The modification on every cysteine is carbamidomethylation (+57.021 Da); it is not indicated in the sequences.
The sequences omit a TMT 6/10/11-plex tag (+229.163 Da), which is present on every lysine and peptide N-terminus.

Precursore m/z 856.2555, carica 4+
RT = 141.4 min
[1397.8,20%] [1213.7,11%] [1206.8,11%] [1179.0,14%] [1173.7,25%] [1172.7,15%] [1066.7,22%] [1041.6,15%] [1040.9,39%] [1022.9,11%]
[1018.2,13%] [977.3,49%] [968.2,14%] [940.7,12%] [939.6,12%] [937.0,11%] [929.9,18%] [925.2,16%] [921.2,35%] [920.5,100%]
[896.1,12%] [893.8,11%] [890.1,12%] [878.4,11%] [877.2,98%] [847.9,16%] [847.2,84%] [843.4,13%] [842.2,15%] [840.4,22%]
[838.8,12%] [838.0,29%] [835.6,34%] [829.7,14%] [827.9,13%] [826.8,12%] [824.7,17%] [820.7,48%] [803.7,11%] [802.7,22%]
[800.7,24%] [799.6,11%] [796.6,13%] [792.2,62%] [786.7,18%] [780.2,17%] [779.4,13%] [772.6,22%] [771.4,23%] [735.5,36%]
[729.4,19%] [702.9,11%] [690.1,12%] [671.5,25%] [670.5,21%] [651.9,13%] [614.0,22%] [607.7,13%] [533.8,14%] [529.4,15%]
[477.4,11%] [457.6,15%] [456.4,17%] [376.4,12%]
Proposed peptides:
1. EGLPVNNIFQQISPVVGDKQPTILK: strong, 90%
Modified residues: only the fixed ones
Molecular formula: C148[13C]12H264N35[15N]3O43
Calculated mass: 3420.9953 Da
Error: -0.7 ppm
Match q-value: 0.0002
Species: Homo sapiens
Residues the ladder does not order: E1-L3, P4-I8, P14-V16, G17-Q20, P21-L24
Explained peaks:
mz,ion
920.5,y13++
877.2,y12++
792.2,b12++
977.3,y14++
1040.9,y15++
735.5,b11++
835.6,b13++
800.7,y5+
1066.7,b8+
729.4,y9++
529.4,b3+
1179.0,y17++
376.4,y1+
1213.7,b9+

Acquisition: Sample origin: Homo sapiens. The peptides come from proteins digested with trypsin. Instrument: Orbitrap Fusion Lumos, CID. The fragment scans are low resolution (about ±0.5 m/z).